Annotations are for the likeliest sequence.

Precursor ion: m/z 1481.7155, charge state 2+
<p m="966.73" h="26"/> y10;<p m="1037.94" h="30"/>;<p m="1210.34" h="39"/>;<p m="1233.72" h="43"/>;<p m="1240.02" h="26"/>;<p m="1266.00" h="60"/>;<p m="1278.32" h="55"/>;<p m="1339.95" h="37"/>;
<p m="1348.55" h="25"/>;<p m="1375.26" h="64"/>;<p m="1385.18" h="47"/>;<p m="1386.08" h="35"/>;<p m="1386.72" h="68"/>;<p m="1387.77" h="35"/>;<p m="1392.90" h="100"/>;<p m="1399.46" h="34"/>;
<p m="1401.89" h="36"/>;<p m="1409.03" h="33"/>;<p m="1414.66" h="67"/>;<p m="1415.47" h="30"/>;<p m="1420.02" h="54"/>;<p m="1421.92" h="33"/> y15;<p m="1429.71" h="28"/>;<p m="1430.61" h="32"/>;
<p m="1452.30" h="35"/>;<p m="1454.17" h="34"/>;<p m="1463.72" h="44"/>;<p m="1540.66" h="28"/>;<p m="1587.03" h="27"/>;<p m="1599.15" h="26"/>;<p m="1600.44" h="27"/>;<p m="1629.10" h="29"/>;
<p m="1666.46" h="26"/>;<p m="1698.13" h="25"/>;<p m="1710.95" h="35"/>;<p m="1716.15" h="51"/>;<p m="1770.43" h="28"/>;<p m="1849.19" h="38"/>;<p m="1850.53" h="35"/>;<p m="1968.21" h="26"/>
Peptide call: DYVVEELTDESFNGVDIALFSAGGSISK
Chance of being right: 0.60
Precursor neutral mass: 2961.416 Da

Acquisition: Organism(s): Selaginella moellendorffii. Co-fractionation mass spectrometry of a native protein extract from the spike moss Selaginella moellendorffii to discover conserved protein complexes. One extract from green tissue was separated by size exclusion chromatography and by a triple-column ion exchange series, and each fraction was analysed by LC-MS/MS. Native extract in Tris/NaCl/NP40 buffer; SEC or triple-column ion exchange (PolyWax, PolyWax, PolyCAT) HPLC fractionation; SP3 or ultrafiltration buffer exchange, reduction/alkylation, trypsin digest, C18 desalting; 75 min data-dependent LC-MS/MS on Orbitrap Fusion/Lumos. Recorded for this sample: run type: fraction series; material: green tissue; extract: native protein extract, size exclusion chromatography; fraction: SEC fraction 26. The protein sample was treated with trypsin for digestion. The instrument in this experiment was Orbitrap Fusion Lumos. Fragment tolerance: 0.5 m/z.